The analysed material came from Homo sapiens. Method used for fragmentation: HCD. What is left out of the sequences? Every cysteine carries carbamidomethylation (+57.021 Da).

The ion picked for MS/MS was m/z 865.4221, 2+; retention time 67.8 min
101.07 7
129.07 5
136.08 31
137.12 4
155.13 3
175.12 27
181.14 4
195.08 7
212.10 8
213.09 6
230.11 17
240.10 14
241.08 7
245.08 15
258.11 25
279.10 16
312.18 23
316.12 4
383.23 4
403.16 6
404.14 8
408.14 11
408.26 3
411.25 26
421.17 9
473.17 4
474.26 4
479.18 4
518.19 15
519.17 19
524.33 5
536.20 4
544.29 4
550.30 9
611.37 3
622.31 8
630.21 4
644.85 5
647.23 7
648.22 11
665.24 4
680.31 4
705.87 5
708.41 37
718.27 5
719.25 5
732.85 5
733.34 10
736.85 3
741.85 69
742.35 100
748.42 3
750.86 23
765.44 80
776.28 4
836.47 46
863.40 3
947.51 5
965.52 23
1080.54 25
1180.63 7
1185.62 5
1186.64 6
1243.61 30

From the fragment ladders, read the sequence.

The neutral mass calculated from the precursor m/z 865.4221 and charge 2+ is 1728.830 Da.

The y series is read from the C-terminus and starts from water plus a proton (19.018):
y1 175.12: +156.10 = R
y2 312.18: +137.06 = H
y3 411.25: +99.07 = V
y4 524.33: +113.08 = L/I
y5 611.37: +87.04 = S
y6 708.41: +97.04 = P
y7 765.44: +57.03 = G
y8 836.47: +71.03 = A
y9 965.52: +129.05 = E
y10 1080.54: +115.02 = D
y11 1243.61: +163.07 = Y
Intact peptide (MH+) less the final y ion: 486.23 = a gap, not read here

Together the steps give <486.23>YDEAGPSLVHR, with each open stretch written as its mass. Mass does not tell L from I, so L stands for either.

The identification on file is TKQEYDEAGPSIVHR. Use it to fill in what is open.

TKQE weighs 486.244, for the gap of 486.23.
Calculated mass 1728.843 Da; observed 1728.830 Da.

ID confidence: fairly high, 90%
Matched peaks: 175.12 -> y1, 312.18 -> y2, 411.25 -> y3, 524.33 -> y4, 611.37 -> y5, 708.41 -> y6, 765.44 -> y7, 383.23 -> y7 2+, 836.47 -> y8, 965.52 -> y9, 1080.54 -> y10, 1243.61 -> y11, 622.31 -> y11 2+, 750.86 -> y13 2+, 748.42 -> y7-NH3, 947.51 -> y9-H2O, 474.26 -> y9-H2O 2+, 741.85 -> y13-H2O 2+, 742.35 -> y13-NH3 2+, 129.07 -> int AG, 230.11 -> int QE-CO, 240.10 -> int QE-H2O, 245.08 -> int DE, 258.11 -> int QE, 279.10 -> int YD, 316.12 -> int DEA, 403.16 -> int QEY-H2O, 408.14 -> int EYD, 421.17 -> int QEY, 479.18 -> int YDEA, 536.20 -> int QEYD, 101.07 -> imm(Q), 136.08 -> imm(Y)